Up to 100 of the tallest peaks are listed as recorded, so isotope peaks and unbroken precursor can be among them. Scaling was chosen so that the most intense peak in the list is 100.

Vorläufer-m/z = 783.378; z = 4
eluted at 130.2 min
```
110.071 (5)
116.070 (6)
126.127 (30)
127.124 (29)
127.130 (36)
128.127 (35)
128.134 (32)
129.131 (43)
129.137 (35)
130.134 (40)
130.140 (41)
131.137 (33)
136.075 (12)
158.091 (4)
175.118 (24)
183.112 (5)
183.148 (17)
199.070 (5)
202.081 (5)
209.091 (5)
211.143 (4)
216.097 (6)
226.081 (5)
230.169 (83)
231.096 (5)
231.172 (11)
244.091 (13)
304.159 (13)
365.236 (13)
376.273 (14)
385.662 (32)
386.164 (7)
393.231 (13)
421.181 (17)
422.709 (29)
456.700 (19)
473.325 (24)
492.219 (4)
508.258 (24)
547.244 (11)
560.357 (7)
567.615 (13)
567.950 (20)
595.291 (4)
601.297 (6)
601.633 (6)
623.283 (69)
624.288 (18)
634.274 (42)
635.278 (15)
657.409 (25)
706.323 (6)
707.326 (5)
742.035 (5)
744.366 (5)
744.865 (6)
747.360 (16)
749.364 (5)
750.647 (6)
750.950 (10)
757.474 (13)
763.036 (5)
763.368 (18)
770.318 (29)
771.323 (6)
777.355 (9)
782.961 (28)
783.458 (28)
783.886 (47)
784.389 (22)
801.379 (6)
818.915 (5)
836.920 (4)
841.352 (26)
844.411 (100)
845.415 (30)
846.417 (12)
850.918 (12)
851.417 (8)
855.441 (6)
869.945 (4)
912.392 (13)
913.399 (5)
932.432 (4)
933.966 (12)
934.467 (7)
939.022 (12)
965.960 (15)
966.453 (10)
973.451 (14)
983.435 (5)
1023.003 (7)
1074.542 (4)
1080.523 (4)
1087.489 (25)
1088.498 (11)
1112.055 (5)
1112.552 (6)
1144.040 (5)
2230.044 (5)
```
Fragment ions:
y1: 175.118
y2: 304.159
y4: 547.244
y5: 634.274
y6: 747.360
y7: 844.411
y7 2+: 422.709
y8: 973.451
y9: 1087.489
y16 2+: 1074.542
b1: 393.231
b2: 508.258
b3: 623.283
b4: 770.318
b5: 841.352
b6: 912.392
b7: 983.435
b9 2+: 744.366
b10 2+: 801.379
b11 2+: 850.918
b13 2+: 965.960
b16 2+: 1144.040
y1-NH3: 158.091
b4-CH4SO: 706.323
b5-CH4SO: 777.355
a1: 365.236
a3: 595.291
PL-CO internal: 183.148
SN internal: 202.081
PL internal: 211.143
NE-CO internal: 216.097
NE-H2O internal: 226.081
TE internal: 231.096
NE internal: 244.091
imm. Y: 136.075
cleaved tag: 230.169
reporter ion: 126.127
reporter ion: 127.124
reporter ion: 127.130
reporter ion: 128.127
reporter ion: 128.134
reporter ion: 129.131
reporter ion: 129.137
reporter ion: 130.134
reporter ion: 130.140
reporter ion: 131.137
cleaved tag 13C: 231.172
b3 13C: 624.288
y5 13C: 635.278
b4-CH4SO 13C: 707.326
b9 2+ 13C: 744.865
b4 13C: 771.323
y7 13C: 845.415
y7 13C2: 846.417
b11 2+ 13C: 851.417
b6 13C: 913.399
y9 13C: 1088.498
Call: [TMT6plex]-YDDM[Oxidation]AAAM[Oxidation]K[TMT6plex]NVTELNEPLSNEER (confidence 99%)
Molecular formula: C125[13C]8H214N32[15N]2O48S2 | Calculated monoisotopic mass: 3129.5000 Da | Backbone bonds with an ion: 19 of 22 | Stretches of unproven order: M8-K9, T12-E13, N20-E21

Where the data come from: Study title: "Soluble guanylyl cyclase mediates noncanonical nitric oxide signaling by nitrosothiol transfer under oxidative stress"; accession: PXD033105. The study covers Mus musculus and Rattus norvegicus. The digestion used trypsin. Spectra from Q Exactive HF.